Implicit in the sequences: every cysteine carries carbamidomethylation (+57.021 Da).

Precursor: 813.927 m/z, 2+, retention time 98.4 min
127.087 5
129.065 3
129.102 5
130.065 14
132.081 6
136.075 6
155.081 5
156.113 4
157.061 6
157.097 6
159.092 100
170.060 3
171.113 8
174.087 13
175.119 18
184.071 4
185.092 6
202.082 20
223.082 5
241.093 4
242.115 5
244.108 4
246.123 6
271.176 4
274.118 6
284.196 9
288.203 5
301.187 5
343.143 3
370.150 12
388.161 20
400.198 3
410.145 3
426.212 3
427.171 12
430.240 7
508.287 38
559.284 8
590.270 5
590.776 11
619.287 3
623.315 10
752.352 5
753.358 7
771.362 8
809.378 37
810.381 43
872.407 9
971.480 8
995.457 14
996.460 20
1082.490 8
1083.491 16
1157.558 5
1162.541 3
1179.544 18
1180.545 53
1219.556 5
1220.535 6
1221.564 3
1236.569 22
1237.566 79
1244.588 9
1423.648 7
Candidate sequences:
#1 AVIVSWVTPDEPGTR: confident, 99%
Modifications: none
Calculated monoisotopic mass: 1625.8413 Da
Bond coverage: 10 of 14
Source protein: Purple acid phosphatase (PAP25, I1LZT0)
Protein positions: 74-88
Taxon: Glycine max
Stretches of unproven order: A1-V2, P9-D10, P12-T14
Assigned peaks:
mz,ion
159.09,immonium W
175.12,y1+
284.20,b3+
872.41,y8+
1244.59,y11+
971.48,y9+
559.28,y5+
771.36,y7+
171.11,b2+
430.24,y4+
753.36,y7-H2O+
1157.56,y10+
Another precursor seems to contribute: NSWGPSWGEDGYIR [z=2] - b2+ 202.08, y2+ 288.20, b3+ 388.16, y4+ 508.29, y5+ 623.32, y6+ 752.35, y7+ 809.38, y8+ 995.46, y9+ 1082.49, y10+ 1179.54, y11+ 1236.57

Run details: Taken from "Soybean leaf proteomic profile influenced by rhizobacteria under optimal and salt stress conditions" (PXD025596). Taxonomy: Glycine max. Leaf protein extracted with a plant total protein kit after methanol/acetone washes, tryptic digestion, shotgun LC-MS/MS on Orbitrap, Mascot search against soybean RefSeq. Sample conditions: material: leaf; setting: growth chamber, vermiculite; time: 28 days after planting. Digestion: trypsin. Instrument used: Q Exactive HF.